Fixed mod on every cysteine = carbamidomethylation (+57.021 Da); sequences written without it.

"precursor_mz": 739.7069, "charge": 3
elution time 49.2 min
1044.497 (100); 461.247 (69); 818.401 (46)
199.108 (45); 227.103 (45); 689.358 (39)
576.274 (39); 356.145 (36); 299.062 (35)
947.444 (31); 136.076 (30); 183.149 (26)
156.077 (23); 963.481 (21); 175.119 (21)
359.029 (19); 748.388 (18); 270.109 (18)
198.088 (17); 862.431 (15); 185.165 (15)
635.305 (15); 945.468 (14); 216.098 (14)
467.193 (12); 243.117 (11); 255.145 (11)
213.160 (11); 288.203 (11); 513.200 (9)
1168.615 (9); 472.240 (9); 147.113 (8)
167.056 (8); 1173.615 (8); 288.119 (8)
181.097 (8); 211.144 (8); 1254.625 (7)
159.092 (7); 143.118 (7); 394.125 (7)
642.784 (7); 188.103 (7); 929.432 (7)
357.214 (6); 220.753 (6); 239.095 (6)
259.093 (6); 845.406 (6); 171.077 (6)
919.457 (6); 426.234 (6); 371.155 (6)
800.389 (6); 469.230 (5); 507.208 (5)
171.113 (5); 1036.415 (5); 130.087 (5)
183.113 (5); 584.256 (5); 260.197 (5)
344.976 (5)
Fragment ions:
175.119: y1 +R
461.247: y4 +ANT
576.274: y5 +D
689.358: y6 +I
818.401: y7 +E
947.444: y8 +E
1044.497: y9 +P
1254.625: y11 +PL
357.214: b3 +KLD
472.240: b4 +D
635.305: b5 +Y
748.388: b6 +L
862.431: b7 +N
963.481: b8 +T
1173.615: b10 +PL
800.389: y7-H2O
929.432: y8-H2O
845.406: b7-NH3
945.468: b8-H2O
171.113: TP-CO internal
181.097: TP-H2O internal
183.149: PL-CO internal
188.103: NT-CO internal
198.088: NT-H2O internal
199.108: TP internal
211.144: PL internal
216.098: NT internal
227.103: PE internal
259.093: EE internal
356.145: PEE internal
394.125: DDY internal
426.234: LNTP internal
469.230: LPEE internal
507.208: LDDY internal
584.256: PEEID internal
136.076: Y immonium
Suggested sequence: KLDDYLNTPLPEEIDANTR
Probability: 0.99
Theoretical neutral mass: 2216.0961 Da
Matched intensity: 73%
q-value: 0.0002
Protein match: Chloride intracellular channel protein (CLIC5, A0A3Q2H2M2)
Location: 307-325
Organism: Equus caballus
Observed mass: 2216.099 Da
Stretches of unproven order: K1-D3, P9-L10, A16-T18

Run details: The origin of the sample is Equus caballus. Recorded for this sample: material: synovial fluid; health: healthy; collection: post mortem, abattoir; extract: ProteoMiner low-abundance protein enrichment, on-bead tryptic digest. The protein sample was treated with trypsin for digestion. Tandem mass spectra were obtained on Q Exactive.